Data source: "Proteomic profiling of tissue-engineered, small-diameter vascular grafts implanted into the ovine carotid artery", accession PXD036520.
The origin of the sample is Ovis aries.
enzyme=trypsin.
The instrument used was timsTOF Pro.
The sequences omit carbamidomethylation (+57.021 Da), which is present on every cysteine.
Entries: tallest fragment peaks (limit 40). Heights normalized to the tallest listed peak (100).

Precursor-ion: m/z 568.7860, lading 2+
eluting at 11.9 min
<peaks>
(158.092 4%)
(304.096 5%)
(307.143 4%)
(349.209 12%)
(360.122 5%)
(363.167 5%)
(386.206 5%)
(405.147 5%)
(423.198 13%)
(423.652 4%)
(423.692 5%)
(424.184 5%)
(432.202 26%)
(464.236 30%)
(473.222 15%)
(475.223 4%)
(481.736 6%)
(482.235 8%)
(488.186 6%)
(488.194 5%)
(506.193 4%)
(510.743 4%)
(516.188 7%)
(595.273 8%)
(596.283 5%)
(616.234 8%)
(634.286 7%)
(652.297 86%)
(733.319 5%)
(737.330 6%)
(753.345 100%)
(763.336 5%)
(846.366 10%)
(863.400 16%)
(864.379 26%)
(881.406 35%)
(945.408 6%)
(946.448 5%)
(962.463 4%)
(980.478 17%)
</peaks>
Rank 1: GVVQTGMDTTK, probability 99%
Elemental formula: C46H81N13O18S
Precursor error: +2.7 ppm
Matched intensity: 73%
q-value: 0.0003
Ion assignments: 349.209 (y3), 464.236 (y4), 595.273 (y5), 652.297 (y6), 753.345 (y7), 881.406 (y8), 980.478 (y9), 634.286 (y6-H2O), 863.400 (y8-H2O), 864.379 (y8-NH3), 432.202 (y8-H2O++), 962.463 (y9-H2O), 481.736 (y9-H2O++), 304.096 (internal GMD), 386.206 (internal VQTG), 405.147 (internal TGMD)